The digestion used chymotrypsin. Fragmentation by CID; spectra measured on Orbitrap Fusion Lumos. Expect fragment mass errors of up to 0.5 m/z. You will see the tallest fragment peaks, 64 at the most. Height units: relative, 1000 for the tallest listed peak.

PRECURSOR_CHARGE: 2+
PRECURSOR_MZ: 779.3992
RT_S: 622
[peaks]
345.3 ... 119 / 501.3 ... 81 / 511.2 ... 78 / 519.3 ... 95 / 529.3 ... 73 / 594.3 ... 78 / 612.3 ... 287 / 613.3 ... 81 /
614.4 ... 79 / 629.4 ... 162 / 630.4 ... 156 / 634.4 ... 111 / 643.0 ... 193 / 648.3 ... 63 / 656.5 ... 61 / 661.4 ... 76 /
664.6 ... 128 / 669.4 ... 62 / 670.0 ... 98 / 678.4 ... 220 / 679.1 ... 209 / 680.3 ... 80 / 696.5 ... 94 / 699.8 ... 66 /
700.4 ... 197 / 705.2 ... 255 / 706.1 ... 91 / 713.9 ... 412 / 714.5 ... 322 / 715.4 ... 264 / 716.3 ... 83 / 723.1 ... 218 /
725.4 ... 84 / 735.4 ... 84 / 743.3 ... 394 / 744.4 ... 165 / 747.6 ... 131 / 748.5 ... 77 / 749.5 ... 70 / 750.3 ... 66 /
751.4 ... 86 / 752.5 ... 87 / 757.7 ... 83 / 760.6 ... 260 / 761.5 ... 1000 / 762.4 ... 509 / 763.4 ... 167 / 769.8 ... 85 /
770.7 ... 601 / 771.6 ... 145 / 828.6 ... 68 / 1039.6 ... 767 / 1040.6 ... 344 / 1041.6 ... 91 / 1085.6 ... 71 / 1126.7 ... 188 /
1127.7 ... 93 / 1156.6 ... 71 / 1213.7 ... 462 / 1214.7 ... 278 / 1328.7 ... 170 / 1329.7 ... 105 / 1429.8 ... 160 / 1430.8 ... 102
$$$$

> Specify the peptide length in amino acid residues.
The peptide has 15 residues.

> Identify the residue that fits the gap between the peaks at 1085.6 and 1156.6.
The gap comes to 71.0. The residue that fits is alanine (A), residue mass 71.0.

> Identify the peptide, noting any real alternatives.
  KTDSSPNQARAQAAL (0.99)

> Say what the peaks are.
- y6, 629.4
- y7, 700.4
- y8, 828.6
- y10, 1039.6
- y11, 1126.7
- y12, 1213.7
- y13, 1328.7
- y14, 1429.8
- b3, 345.3
- b5, 519.3
- b10, 1085.6
- b11, 1156.6
- b12^2+, 643.0
- b13^2+, 678.4
- b14^2+, 713.9
- y6-NH3, 612.3
- b5-H2O, 501.3
- p-H2O^2+, 770.7
- y6-NH3 iso1, 613.3
- y10 iso1, 1040.6
- y11 iso1, 1127.7
- y12 iso1, 1214.7
- y13 iso1, 1329.7
- y14 iso1, 1430.8

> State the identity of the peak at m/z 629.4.
Peak m/z 629.4 -> y6: the last 6 residues (RAQAAL), charge 1+.

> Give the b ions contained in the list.
b3, b5, b10, b11, b12, b13 and b14.

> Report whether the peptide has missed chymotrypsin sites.
No.